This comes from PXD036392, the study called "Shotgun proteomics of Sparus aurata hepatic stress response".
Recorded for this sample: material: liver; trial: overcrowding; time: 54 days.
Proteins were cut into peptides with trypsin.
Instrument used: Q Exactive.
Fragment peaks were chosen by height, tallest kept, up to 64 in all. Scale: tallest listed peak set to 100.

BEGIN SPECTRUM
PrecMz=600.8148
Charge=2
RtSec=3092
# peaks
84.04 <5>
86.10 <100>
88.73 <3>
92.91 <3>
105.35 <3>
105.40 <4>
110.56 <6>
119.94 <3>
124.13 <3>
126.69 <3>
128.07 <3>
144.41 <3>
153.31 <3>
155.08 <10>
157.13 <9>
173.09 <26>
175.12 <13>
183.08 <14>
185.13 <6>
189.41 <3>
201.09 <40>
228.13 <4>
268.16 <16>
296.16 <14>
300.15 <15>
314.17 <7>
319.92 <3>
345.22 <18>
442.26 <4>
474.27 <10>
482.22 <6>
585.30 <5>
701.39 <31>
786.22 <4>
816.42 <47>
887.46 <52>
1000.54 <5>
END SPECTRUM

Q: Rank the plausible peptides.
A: {"EAIADVQEGIR": 0.99}

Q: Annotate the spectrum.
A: 84.04 imm E-H2O, 86.10 imm L/I, 157.13 int(AI-CO), 173.09 a2, 175.12 y1, 183.08 b2-H2O, 185.13 int(AI), 201.09 b2, 228.13 int(VQ), 296.16 b3-H2O, 300.15 int(IAD), 314.17 b3, 345.22 y3, 474.27 y4, 482.22 b5-H2O, 585.30 y5-NH3, 701.39 y6, 816.42 y7, 887.46 y8, 1000.54 y9

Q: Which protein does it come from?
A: Adenylate kinase 2, mitochondrial (AK2, A0A671XBJ9), residues 9 to 19.

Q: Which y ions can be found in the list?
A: y1, y3, y4, y6, y7, y8 and y9.